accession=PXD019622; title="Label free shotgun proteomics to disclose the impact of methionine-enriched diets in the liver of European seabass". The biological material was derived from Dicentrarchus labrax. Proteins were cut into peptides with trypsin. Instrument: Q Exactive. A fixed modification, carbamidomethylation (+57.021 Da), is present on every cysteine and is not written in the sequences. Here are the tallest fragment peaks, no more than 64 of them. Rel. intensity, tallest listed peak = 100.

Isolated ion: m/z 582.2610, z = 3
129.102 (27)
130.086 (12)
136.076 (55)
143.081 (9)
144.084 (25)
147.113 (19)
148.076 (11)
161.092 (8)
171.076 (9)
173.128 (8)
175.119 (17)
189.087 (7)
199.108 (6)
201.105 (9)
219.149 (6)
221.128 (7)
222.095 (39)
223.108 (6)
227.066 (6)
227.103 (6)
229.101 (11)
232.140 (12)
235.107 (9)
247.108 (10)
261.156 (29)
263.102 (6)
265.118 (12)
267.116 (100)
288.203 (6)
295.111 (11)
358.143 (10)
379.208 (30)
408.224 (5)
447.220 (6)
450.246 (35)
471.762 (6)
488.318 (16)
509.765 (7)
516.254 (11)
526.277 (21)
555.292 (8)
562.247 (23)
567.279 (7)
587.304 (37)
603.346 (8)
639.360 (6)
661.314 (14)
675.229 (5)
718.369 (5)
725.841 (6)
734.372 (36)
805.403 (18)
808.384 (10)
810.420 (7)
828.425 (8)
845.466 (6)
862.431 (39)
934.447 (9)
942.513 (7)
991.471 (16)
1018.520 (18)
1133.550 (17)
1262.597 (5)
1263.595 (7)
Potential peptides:
#1 MYSTEDGVQFHAFGR, 0.99
Elemental formula: C77H109N21O24S
Mass error: -3.6 ppm
Explained intensity: 48%
Backbone bonds with an ion: 11 of 14
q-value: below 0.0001
Observed mass: 1743.761 Da
Peak assignments: a2 at 267.116; immonium Y at 136.076; y7 at 862.431; y5 at 587.304; y6 at 734.372; y4 at 450.246; y3 at 379.208; y9 at 1018.520; y10 at 1133.550; y1 at 175.119; y2 at 232.140; b2 at 295.111; ST-18 internal at 171.076; ST-28 internal at 161.092; ST internal at 189.087; y10^2 at 567.279; y11 isotope at 1263.595; y9^2 at 509.765; y13^2 at 725.841; y11 at 1262.597